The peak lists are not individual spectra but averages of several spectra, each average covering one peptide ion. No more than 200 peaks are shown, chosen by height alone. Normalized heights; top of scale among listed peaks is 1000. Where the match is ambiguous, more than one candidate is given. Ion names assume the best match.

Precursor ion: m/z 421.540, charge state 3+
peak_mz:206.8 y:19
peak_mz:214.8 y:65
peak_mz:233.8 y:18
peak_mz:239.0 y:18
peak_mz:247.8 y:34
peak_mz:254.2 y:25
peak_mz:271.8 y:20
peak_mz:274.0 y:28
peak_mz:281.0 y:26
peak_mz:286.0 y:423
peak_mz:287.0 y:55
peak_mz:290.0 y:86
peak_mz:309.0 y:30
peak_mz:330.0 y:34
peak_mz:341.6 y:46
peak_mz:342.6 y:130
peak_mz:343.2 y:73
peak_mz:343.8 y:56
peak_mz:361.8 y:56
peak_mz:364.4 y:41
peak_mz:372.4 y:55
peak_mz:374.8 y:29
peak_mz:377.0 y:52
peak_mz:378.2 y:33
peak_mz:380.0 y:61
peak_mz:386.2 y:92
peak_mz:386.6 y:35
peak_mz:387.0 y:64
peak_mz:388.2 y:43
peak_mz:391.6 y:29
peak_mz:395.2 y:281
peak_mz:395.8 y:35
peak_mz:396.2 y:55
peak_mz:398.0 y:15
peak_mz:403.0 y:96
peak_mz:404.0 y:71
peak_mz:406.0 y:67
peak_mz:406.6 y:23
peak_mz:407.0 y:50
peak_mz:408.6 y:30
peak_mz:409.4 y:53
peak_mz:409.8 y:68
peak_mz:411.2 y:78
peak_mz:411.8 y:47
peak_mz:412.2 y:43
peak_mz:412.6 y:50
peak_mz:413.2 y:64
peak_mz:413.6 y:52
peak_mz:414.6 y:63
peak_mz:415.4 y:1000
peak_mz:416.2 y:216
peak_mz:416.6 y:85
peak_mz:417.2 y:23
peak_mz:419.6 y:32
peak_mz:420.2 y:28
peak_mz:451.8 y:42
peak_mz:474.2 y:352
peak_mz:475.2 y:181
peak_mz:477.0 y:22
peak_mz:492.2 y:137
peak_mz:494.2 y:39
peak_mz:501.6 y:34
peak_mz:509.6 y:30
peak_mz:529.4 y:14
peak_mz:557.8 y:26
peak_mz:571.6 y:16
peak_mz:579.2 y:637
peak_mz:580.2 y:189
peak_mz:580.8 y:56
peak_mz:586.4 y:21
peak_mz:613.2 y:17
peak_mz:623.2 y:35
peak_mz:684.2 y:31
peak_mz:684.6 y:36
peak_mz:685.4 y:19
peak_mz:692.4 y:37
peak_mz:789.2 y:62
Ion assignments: 492.2 = y4, 579.2 = y5, 290.0 = y5 2+, 692.4 = y6, 395.2 = y7 2+, 474.2 = b4, 286.0 = b5 2+, 342.6 = b6 2+, 386.2 = b7 2+ or y7-H2O 2+, 415.4 = parent-H2O 3+, 580.2 = y5 isotope
Leading candidate: RADMPLSDETK
Certainty: confident
PTMs: none
Molecular formula: C51H87N15O20S
Theoretical neutral mass: 1261.5973 Da
Share of listed intensity explained: 52%
Cleavages seen: 4 of 10
Order taken from the database: R1-M4, D8-K11

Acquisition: The sample was obtained from Danio rerio. Fragmentation method: CID. Fragment tolerance: 0.5 m/z.